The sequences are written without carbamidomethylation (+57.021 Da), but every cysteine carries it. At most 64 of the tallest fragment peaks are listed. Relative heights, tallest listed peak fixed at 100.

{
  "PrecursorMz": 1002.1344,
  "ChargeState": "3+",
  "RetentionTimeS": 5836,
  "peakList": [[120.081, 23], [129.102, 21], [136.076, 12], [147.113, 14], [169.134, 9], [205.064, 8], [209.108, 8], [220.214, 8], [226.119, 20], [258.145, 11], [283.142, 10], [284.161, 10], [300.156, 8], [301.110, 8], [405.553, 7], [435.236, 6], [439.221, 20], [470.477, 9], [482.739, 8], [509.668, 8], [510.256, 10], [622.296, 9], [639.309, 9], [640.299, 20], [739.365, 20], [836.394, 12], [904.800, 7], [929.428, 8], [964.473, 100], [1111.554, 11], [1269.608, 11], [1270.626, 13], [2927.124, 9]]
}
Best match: QDGDKLPVSTFVGM(ox)EDGTFPQGTAAYEK, 90%
Mods: oxidation on M14 | Elemental formula: C131H198N32O47S | Calculated mass: 3003.3808 Da | Bond coverage: 8 of 27 | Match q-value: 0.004 | Residues whose order the peaks leave open: Q1-G3, D4-D16, G17-T18, P20-Q21, G22-A24, Y26-E27
Marked peaks: [(147.113, "y1"), (439.221, "y3"), (510.256, "y4"), (739.365, "y7"), (964.473, "y9"), (482.739, "y9^2"), (1111.554, "y10"), (1269.608, "y12"), (301.110, "b3"), (129.102, "y1-H2O"), (258.145, "y2-H2O"), (639.309, "b6-H2O"), (640.299, "b6-NH3"), (1270.626, "b12-NH3"), (205.064, "internal GM(ox)"), (226.119, "internal PQ"), (283.142, "internal PQG"), (284.161, "internal PVS"), (120.081, "imm(F)"), (136.076, "imm(Y)")]

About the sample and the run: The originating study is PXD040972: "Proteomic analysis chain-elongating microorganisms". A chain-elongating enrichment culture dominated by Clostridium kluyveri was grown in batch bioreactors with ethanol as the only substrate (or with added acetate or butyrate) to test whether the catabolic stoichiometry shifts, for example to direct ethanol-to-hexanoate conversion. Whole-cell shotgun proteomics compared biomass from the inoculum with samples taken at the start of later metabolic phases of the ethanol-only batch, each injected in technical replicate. Sample details: organism: Clostridium kluyveri-dominated enrichment culture; material: cell pellet; medium: mineral medium. The digest was prepared with trypsin. Peptides were fragmented with HCD and the spectra were recorded on Q Exactive.